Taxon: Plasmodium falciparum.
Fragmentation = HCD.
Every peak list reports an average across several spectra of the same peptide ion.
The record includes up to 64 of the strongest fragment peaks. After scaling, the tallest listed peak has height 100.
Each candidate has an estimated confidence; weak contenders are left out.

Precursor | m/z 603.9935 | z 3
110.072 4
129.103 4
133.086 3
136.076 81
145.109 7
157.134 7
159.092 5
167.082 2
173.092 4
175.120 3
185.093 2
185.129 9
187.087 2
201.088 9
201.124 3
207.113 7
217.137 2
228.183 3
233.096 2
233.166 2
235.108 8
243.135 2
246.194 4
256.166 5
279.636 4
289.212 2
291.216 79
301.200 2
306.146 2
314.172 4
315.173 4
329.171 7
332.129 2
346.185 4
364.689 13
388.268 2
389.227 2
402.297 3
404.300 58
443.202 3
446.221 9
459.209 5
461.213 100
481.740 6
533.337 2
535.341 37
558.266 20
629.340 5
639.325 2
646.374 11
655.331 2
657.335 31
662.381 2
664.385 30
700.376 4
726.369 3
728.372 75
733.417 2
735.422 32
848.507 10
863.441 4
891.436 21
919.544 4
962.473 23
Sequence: [iTRAQ4plex]-SNDPVAYALAEMLK[iTRAQ4plex] (confidence 0.99)
Calculated monoisotopic mass: 1808.9586 Da; Intensity explained: 86%; Backbone bonds with an ion: 12 of 13; Residues whose order the peaks leave open: S1-N2
Peak annotations: 136.076 [imm Y]; 145.109 [tag ion]; 157.134 [internal-AL-CO]; 173.092 [internal-AE-CO]; 185.129 [internal-AL]; 201.088 [internal-AE]; 207.113 [internal-AY-CO]; 235.108 [internal-AY]; 256.166 [internal-ALA]; 291.216 [y1]; 306.146 [internal-AYA]; 314.172 [internal-LAE]; 332.129 [internal-AEM]; 346.185 [b2]; 404.300 [y2]; 443.202 [b3-H2O]; 461.213 [b3]; 535.341 [y3]; 558.266 [b4]; 629.340 [a5]; 639.325 [b5-H2O]; 646.374 [y4-H2O]; 657.335 [b5]; 664.385 [y4]; 700.376 [a6]; 728.372 [b6]; 735.422 [y5]; 848.507 [y6]; 863.441 [a7]; 891.436 [b7]; 919.544 [y7]; 962.473 [b8]